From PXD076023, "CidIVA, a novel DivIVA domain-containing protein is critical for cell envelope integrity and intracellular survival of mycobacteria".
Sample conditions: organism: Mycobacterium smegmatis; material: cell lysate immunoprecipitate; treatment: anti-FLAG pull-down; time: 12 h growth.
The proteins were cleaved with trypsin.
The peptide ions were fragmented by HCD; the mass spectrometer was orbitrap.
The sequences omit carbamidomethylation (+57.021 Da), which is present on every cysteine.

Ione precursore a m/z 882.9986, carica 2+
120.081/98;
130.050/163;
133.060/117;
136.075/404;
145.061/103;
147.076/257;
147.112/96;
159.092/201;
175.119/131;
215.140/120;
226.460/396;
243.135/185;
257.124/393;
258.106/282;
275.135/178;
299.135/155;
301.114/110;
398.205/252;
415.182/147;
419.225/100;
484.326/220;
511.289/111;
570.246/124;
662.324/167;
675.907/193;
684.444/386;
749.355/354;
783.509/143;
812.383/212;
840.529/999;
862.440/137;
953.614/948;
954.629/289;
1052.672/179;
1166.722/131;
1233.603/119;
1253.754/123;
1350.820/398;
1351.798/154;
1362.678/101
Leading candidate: IEGDPSNVIGVSLPVLR
ID confidence: 99%
PTMs: none
Elemental formula: C78H133N21O25
Mass error: +2.5 ppm
Matched intensity: 54%
Bonds covered: 11 of 16
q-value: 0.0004
Neutral mass: 1763.983 Da
Stretches of unproven order: I1-E2, G3-D4, S12-L13, P14-L16
Identified fragments: 175.12 is y1+ | 484.33 is y4+ | 684.44 is y6+ | 783.51 is y7+ | 840.53 is y8+ | 953.61 is y9+ | 1052.67 is y10+ | 1166.72 is y11+ | 1253.75 is y12+ | 1350.82 is y13+ | 675.91 is y13++ | 243.14 is b2+ | 415.18 is b4+ | 812.38 is b8+ | 215.14 is a2+ | 299.14 is PSN internal | 398.21 is PSNV internal | 511.29 is PSNVI internal